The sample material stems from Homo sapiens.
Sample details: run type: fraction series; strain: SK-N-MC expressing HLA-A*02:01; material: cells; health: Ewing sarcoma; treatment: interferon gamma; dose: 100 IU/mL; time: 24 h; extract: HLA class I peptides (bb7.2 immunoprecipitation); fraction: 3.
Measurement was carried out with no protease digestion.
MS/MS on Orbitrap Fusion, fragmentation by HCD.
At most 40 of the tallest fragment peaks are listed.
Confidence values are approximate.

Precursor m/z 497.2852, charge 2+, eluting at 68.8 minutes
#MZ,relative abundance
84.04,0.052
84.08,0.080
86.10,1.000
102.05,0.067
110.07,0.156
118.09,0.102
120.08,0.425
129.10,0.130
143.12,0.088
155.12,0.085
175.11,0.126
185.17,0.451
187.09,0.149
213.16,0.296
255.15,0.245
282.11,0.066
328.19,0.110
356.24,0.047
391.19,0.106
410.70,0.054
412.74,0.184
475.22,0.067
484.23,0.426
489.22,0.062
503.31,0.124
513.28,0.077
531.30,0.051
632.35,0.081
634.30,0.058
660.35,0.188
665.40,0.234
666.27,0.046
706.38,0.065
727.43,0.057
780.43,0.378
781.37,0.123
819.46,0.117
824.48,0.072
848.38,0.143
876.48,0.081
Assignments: 118.09 = y1, 175.11 = y2, 706.38 = b6, 819.46 = b7, 876.48 = b8, 84.04 = Imm-E-H2O, 84.08 = Imm-K-NH3, 86.10 = Imm-L/I, 102.05 = Imm-E, 120.08 = Imm-F
Rank 1: KLFTSELGV
Probability correct: 90%
Next best: -
Mods: none
Elemental formula: C46H76N10O14
Theoretical neutral mass: 992.5542 Da
Cleavages seen: 3 of 8
Protein: Triple functional domain protein (TRIO, O75962)
Organism: Homo sapiens
Observed mass: 992.556 Da
Order not fixed by the main ion series: K1-E6